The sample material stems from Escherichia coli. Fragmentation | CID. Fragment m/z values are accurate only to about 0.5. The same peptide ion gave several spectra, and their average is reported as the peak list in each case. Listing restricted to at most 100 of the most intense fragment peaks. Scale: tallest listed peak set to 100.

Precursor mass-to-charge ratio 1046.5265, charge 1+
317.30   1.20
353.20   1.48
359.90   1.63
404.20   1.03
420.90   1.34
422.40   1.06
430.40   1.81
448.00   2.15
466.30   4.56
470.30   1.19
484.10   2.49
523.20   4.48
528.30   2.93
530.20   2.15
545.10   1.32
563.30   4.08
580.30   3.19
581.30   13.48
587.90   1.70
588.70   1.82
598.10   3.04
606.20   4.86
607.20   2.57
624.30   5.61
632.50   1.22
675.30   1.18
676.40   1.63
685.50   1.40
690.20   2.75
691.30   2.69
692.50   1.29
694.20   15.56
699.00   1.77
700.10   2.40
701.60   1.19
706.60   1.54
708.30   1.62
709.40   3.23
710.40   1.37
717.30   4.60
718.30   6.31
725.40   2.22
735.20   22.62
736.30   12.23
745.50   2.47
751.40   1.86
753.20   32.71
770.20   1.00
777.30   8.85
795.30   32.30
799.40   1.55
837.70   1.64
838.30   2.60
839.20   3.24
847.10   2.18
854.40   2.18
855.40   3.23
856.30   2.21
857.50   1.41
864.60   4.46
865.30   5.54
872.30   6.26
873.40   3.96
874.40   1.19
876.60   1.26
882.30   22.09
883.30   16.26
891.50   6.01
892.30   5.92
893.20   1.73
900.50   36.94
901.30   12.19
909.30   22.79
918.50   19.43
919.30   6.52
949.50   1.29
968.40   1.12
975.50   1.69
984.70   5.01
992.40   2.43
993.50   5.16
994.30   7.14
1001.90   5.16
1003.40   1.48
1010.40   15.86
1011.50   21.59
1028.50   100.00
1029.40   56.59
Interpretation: HNTLGTEFK (near certain)
PTMs: none | Theoretical neutral mass: 1045.5193 Da | Bond coverage: 6 of 8 | Source protein: UTP--glucose-1-phosphate uridylyltransferase (galU, P0AEP3) | Location: 283-291 | Protein's organism: Escherichia coli
Ions assigned: 1028.50 = parent-H2O | 900.50 = b8 | 753.20 = b7 | 795.30 = y7 | 909.30 = y8 | 735.20 = b7-H2O | 882.30 = b8-H2O | 694.20 = y6 | 581.30 = y5 | 736.30 = b7-H2O iso1 | 777.30 = y7-H2O